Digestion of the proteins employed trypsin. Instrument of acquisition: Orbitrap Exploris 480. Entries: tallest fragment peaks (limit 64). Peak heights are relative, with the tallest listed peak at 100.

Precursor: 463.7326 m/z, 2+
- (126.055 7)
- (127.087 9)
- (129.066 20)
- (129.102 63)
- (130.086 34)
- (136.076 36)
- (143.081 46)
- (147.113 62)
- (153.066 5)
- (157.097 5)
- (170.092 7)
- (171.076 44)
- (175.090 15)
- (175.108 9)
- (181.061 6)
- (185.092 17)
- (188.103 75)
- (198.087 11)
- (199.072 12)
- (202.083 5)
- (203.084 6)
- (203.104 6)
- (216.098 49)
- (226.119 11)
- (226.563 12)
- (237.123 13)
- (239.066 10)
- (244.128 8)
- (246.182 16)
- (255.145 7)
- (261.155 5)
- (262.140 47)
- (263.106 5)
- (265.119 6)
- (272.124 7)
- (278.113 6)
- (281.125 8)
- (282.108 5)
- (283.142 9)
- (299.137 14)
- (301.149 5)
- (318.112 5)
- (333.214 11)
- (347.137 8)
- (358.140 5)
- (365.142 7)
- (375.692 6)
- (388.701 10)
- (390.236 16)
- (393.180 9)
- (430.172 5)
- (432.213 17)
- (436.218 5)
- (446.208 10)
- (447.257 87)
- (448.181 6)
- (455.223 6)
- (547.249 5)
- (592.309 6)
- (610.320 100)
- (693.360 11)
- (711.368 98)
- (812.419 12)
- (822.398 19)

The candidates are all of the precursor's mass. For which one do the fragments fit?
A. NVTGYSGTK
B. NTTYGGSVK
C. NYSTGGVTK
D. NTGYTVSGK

B.

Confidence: confident, 99%
Peak annotations:
y1-H2O 129.102
y1-NH3 130.086
imm. Y 136.076
y1 147.113
int(TT-CO) 175.108
int(TT-H2O) 185.092
a2 188.103
b2-H2O 198.087
b2-NH3 199.072
int(GGS) 202.083
int(TT) 203.104
b2 216.098
int(GSV-H2O) 226.119
int(TY-CO) 237.123
int(GSV) 244.128
y2 246.182
int(TY) 265.119
int(YGG) 278.113
b3-H2O 299.137
int(GGSV) 301.149
y3 333.214
y4 390.236
y5 447.257
parent-NH3++ 455.223
y6-H2O 592.309
y6 610.320
y7-H2O 693.360
y7 711.368
y8 812.419